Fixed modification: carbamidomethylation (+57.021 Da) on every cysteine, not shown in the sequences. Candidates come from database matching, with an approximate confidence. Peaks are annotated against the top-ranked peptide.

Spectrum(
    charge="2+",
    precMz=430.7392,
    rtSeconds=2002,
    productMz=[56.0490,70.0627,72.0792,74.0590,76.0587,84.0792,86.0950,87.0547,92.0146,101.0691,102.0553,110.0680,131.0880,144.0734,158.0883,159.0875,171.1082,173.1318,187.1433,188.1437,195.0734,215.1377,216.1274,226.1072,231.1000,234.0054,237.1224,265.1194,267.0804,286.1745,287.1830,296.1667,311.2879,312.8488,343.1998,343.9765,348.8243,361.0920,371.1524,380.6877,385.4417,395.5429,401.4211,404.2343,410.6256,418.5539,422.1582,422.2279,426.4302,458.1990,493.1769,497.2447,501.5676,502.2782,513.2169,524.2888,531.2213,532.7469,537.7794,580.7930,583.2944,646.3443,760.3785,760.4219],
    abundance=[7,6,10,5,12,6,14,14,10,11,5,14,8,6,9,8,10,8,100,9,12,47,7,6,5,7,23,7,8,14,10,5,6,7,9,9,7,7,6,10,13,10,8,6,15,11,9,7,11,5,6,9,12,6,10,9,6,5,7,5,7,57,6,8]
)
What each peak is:
74.06,a1
86.10,imm. L/I
102.06,imm. E
187.14,a2
215.14,b2
286.17,b3
422.23,prec-NH3²⁺
646.34,y6
Potential peptides:
- TLAADLEK 60%
Precursor neutral mass: 859.464 Da

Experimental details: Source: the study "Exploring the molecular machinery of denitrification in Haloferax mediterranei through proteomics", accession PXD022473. The sample derives from Haloferax mediterranei ATCC 33500. The study characterises the membrane proteome of the haloarchaeon Haloferax mediterranei grown anaerobically with nitrate (denitrifying conditions). Membranes were solubilised with Triton X-100 into micelles, which were enriched for denitrification enzymes by two anion-exchange chromatography steps, and the crude extract and eluates were analysed by LC-MS/MS. Experimental condition: strain: R-4 (ATCC 33500); material: membrane fraction (detergent micelles); genotype: wild type; treatment: anaerobic with 50 mM nitrate (denitrifying); time: 6 days anaerobic incubation; medium: 20% salt water with 0.5% yeast extract; extract: Triton X-100 solubilised membrane proteins; method: reversed-phase peptide LC, positive ESI QTOF, Auto MS/MS. The sample was digested using trypsin. Fragmentation technique: CID.